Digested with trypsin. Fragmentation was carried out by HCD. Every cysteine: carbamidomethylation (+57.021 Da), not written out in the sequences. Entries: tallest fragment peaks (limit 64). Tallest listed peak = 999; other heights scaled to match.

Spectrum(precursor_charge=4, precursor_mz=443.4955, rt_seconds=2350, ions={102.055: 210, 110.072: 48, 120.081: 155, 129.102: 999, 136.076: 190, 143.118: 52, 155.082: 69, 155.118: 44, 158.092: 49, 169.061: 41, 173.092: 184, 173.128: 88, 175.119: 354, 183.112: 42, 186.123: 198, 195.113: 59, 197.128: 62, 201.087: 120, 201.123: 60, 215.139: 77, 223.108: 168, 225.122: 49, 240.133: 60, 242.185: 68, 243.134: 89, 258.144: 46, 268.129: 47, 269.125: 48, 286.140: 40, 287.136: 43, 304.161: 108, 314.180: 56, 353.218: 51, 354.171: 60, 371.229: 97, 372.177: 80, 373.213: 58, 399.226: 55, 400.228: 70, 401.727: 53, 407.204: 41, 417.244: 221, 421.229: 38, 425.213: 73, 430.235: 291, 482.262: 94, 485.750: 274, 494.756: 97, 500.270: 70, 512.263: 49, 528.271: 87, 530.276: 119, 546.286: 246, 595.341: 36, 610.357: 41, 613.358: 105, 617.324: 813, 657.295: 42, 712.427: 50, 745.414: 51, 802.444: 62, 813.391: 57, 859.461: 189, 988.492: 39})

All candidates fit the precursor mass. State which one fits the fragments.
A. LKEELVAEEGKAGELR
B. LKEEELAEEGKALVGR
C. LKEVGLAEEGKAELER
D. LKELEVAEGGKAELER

Chosen: D (LKELEVAEGGKAELER).

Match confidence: firm
Identified fragments: 102.055 imm E | 158.092 y1-17 | 173.092 internal-AE-28 | 175.119 y1 | 186.123 internal-GK | 201.087 internal-AE | 215.139 internal-EL-28 | 225.122 internal-EL-18 | 240.133 internal-KE-18 | 242.185 b2 | 243.134 internal-EL | 258.144 internal-KE | 287.136 y2-17 | 304.161 y2 | 314.180 internal-GGKA | 353.218 b3-18 | 371.229 b3 | 372.177 internal-ELE | 373.213 y6(2+) | 401.727 y7(2+) | 417.244 y3 | 421.229 y8-18(2+) | 430.235 y8(2+) | 485.750 y9-18(2+) | 494.756 y9(2+) | 500.270 internal-KELE | 528.271 y4-18 | 530.276 y10(2+) | 546.286 y4 | 595.341 b5-18 | 613.358 b5 | 617.324 y5 | 712.427 b6 | 745.414 y6 | 802.444 y7 | 859.461 y8 | 988.492 y9